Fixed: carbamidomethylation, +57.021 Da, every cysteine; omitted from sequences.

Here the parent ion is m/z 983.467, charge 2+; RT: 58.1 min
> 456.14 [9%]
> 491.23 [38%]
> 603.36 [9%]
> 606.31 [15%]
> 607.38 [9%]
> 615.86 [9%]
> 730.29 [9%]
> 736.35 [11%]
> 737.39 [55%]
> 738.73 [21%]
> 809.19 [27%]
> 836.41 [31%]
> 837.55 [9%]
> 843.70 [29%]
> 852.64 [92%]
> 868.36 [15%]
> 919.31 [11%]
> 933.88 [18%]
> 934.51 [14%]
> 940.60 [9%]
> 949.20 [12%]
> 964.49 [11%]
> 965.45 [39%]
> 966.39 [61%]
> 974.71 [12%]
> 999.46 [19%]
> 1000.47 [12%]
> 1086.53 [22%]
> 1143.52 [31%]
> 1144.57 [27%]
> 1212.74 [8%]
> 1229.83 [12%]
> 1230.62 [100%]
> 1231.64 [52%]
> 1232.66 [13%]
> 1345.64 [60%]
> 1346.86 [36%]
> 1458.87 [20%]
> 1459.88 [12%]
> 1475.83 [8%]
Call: VYSGTLDSGSYVMN[Deamidated]STKR 0.99
Modified residues: deamidation on N14
Chemical formula: C83H132N22O31S
Calculated mass: 1964.9150 Da
Share of listed intensity explained: 65%
Backbone bonds with an ion: 12 of 17
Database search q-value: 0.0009
Species: Thermaerobacillus caldiproteolyticus
Stretches of unproven order: G4-L6, S15-R18
Marked peaks: 491.23 y4; 606.31 y5; 737.39 y6; 836.41 y7; 999.46 y8; 1086.53 y9; 1143.52 y10; 1230.62 y11; 615.86 y11++; 1345.64 y12; 809.19 y15++; 852.64 y16++; 933.88 y17++; 736.35 b7; 603.36 b6-H2O; 974.71 precursor-H2O++; 837.55 y7 iso1; 1000.47 y8 iso1; 1144.57 y10 iso1; 1231.64 y11 iso1

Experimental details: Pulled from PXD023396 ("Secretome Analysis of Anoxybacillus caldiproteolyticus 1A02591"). Organism: Thermaerobacillus caldiproteolyticus. Sample conditions: strain: 1A02591; material: culture supernatant (secretome); medium: casein medium (0.3% casein, 0.2% yeast extract, artificial seawater, pH 7.5); time: 12 h growth at 55°C; extract: TCA/acetone precipitated proteins, trypsin digest; genome: JAEILW000000000. Protease for the digest: trypsin. MS instrument: LTQ Orbitrap Elite | fragmentation: CID. Low-resolution MS/MS; allow 0.5 m/z on fragment masses.